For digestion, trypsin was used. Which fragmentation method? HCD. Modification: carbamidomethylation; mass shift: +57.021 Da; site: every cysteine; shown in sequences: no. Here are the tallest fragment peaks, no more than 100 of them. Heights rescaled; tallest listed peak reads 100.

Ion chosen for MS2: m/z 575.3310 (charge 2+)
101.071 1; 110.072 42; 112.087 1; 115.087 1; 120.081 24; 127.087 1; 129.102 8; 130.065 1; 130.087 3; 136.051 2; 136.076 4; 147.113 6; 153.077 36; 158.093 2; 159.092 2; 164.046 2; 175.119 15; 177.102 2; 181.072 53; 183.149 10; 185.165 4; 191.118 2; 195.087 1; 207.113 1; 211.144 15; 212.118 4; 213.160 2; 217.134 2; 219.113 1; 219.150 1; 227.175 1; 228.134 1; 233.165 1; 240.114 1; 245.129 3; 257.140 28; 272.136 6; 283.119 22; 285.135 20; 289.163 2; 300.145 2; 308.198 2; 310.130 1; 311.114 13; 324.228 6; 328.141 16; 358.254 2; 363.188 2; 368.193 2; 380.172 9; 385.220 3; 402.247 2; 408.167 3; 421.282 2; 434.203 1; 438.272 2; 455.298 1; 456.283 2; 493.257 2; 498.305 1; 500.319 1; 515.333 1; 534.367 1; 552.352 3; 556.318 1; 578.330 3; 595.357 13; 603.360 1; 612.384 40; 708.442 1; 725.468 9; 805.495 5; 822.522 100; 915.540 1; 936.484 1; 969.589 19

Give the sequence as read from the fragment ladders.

Since the precursor at m/z 575.3310 has charge 2+, its neutral mass is 1148.647 Da.

y ions read from the C-terminal end; the starting point is water plus a proton (19.018):
y1 175.119: +156.101 = R
y2 289.163: +114.044 = N
y3 402.247: +113.084 = L/I
y4 515.333: +113.086 = L/I
y5 612.384: +97.051 = P
y6 725.468: +113.084 = L/I
y7 822.522: +97.054 = P
y8 969.589: +147.067 = F
From the last y ion up to MH+: 180.07 = H with the terminal +43.01

b-ion series, N-terminus onward, starting at 1.007 (a proton):
b1 181.072: +180.065 = H with the terminal +43.01
b2 328.141: +147.069 = F

So the match is (carb)-HFPIPLINR, and its mass works out to 1148.645 Da. The ladders do not distinguish L from I.

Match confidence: 0.99
Peak annotations: y1 at 175.119, y2 at 289.163, y3 at 402.247, y4 at 515.333, y5 at 612.384, y6 at 725.468, y7 at 822.522, y8 at 969.589, b1 at 181.072, b2 at 328.141, y1-NH3 at 158.093, y2-NH3 at 272.136, y3-NH3 at 385.220, y4-NH3 at 498.305, y5-NH3 at 595.357, y6-NH3 at 708.442, y7-NH3 at 805.495, b2-H2O at 310.130, a1 at 153.077, a2 at 300.145, int PI-CO at 183.149, int PI at 211.144, int FP-CO at 217.134, int LI at 227.175, int IN at 228.134, int FP at 245.129, int PIP at 308.198, int IPL at 324.228, int PIPL at 421.282, int PLIN at 438.272, int PIPLI at 534.367, imm H at 110.072, imm R-NH3 at 112.087, imm F at 120.081